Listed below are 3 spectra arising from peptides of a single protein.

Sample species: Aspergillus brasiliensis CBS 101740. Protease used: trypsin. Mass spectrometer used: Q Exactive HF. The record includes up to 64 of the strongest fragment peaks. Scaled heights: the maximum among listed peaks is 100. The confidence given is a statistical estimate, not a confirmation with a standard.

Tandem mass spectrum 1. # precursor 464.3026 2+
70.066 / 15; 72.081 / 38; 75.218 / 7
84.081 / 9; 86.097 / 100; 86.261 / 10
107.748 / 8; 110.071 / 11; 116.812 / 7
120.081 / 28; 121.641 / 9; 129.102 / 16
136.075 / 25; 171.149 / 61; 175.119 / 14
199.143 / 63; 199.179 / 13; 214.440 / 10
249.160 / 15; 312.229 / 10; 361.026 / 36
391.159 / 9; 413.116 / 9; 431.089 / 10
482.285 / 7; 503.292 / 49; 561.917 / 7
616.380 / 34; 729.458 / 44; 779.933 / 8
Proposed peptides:
* VVLLSAIGR | 98%
Ion assignments:
70.066 / 15 <n/a>; 72.081 / 38 <imm. V>; 75.218 / 7 <n/a>
84.081 / 9 <n/a>; 86.097 / 100 <imm. L/I>; 86.261 / 10 <n/a>
107.748 / 8 <n/a>; 110.071 / 11 <n/a>; 116.812 / 7 <n/a>
120.081 / 28 <n/a>; 121.641 / 9 <n/a>; 129.102 / 16 <n/a>
136.075 / 25 <n/a>; 171.149 / 61 <a2>; 175.119 / 14 <y1>
199.143 / 63 <b2>; 199.179 / 13 <n/a>; 214.440 / 10 <n/a>
249.160 / 15 <n/a>; 312.229 / 10 <b3>; 361.026 / 36 <n/a>
391.159 / 9 <n/a>; 413.116 / 9 <n/a>; 431.089 / 10 <n/a>
482.285 / 7 <n/a>; 503.292 / 49 <y5>; 561.917 / 7 <n/a>
616.380 / 34 <y6>; 729.458 / 44 <y7>; 779.933 / 8 <n/a>

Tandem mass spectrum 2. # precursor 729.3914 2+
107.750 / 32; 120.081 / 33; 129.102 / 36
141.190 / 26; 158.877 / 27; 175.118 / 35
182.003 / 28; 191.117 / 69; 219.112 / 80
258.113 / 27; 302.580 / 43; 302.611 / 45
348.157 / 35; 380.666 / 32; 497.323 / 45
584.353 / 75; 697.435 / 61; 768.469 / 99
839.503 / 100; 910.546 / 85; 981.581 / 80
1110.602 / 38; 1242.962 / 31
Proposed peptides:
* AFEEAAAAISPKPR | 99%
Ion assignments:
107.750 / 32 <n/a>; 120.081 / 33 <imm. F>; 129.102 / 36 <n/a>
141.190 / 26 <n/a>; 158.877 / 27 <n/a>; 175.118 / 35 <y1>
182.003 / 28 <n/a>; 191.117 / 69 <a2>; 219.112 / 80 <b2>
258.113 / 27 <n/a>; 302.580 / 43 <n/a>; 302.611 / 45 <n/a>
348.157 / 35 <b3>; 380.666 / 32 <n/a>; 497.323 / 45 <y4>
584.353 / 75 <y5>; 697.435 / 61 <y6>; 768.469 / 99 <y7>
839.503 / 100 <y8>; 910.546 / 85 <y9>; 981.581 / 80 <y10>
1110.602 / 38 <n/a>; 1242.962 / 31 <n/a>

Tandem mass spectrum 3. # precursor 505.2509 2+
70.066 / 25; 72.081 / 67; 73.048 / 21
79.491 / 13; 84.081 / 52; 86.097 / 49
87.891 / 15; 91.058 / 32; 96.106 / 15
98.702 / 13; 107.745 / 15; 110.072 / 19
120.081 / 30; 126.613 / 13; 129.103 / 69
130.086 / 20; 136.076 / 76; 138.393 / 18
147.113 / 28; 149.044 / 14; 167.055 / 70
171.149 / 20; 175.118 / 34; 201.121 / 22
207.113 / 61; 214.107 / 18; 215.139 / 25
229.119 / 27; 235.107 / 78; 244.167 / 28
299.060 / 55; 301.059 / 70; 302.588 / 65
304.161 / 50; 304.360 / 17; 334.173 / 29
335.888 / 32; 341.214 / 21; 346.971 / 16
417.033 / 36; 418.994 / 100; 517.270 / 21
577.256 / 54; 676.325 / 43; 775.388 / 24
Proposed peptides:
* AYVVSADER | 99%
Ion assignments:
70.066 / 25 <n/a>; 72.081 / 67 <imm. V>; 73.048 / 21 <n/a>
79.491 / 13 <n/a>; 84.081 / 52 <n/a>; 86.097 / 49 <n/a>
87.891 / 15 <n/a>; 91.058 / 32 <n/a>; 96.106 / 15 <n/a>
98.702 / 13 <n/a>; 107.745 / 15 <n/a>; 110.072 / 19 <n/a>
120.081 / 30 <n/a>; 126.613 / 13 <n/a>; 129.103 / 69 <n/a>
130.086 / 20 <n/a>; 136.076 / 76 <imm. Y>; 138.393 / 18 <n/a>
147.113 / 28 <n/a>; 149.044 / 14 <n/a>; 167.055 / 70 <n/a>
171.149 / 20 <n/a>; 175.118 / 34 <y1>; 201.121 / 22 <n/a>
207.113 / 61 <a2>; 214.107 / 18 <n/a>; 215.139 / 25 <n/a>
229.119 / 27 <n/a>; 235.107 / 78 <b2>; 244.167 / 28 <n/a>
299.060 / 55 <n/a>; 301.059 / 70 <n/a>; 302.588 / 65 <n/a>
304.161 / 50 <y2>; 304.360 / 17 <n/a>; 334.173 / 29 <b3>
335.888 / 32 <n/a>; 341.214 / 21 <n/a>; 346.971 / 16 <n/a>
417.033 / 36 <n/a>; 418.994 / 100 <n/a>; 517.270 / 21 <n/a>
577.256 / 54 <y5>; 676.325 / 43 <y6>; 775.388 / 24 <y7>

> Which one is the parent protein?
Pentafunctional AROM polypeptide (ASPBRDRAFT_506980, A0A1L9UP61).